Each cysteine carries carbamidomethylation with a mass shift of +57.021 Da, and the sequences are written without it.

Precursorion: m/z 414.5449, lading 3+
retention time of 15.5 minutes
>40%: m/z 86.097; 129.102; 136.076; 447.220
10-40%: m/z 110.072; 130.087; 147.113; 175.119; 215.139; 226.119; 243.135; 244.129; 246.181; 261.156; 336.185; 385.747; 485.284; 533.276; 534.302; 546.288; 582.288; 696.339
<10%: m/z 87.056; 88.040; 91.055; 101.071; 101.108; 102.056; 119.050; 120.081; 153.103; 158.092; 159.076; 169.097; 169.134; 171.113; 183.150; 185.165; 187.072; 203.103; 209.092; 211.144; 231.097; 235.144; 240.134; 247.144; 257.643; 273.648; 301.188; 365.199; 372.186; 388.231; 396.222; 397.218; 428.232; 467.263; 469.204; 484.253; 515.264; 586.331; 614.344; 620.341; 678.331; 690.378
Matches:
1. KMVSSYVGENK, probability 0.99
Mods: none; Calculated mass: 1240.6122 Da; Matched intensity: 51%; Bond coverage: 5 of 10; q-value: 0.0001; Protein match: 3-oxoacid CoA-transferase family, subunit A (MXAN_3790, Q1D5V1); Stretches of unproven order: K1-S5, G8-E9
Peak labels:
147.113: y1
261.156: y2
447.220: y4
546.288: y5
273.648: y5²⁺
533.276: b5
696.339: b6
129.102: y1-H2O
130.087: y1-NH3
244.129: y2-NH3
372.186: y3-H2O
428.232: b4-H2O
515.264: b5-H2O
678.331: b6-H2O
101.108: a1
159.076: int. GE-CO
187.072: int. GE
87.056: immonium N
102.056: immonium E
136.076: immonium Y

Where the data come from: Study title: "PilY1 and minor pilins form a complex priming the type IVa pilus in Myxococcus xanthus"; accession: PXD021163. In terms of species, the sample is from Myxococcus xanthus DK 1622. Recorded for this sample: strain: DK1622 derivative. Protease: trypsin. Instrument for these spectra: Q Exactive.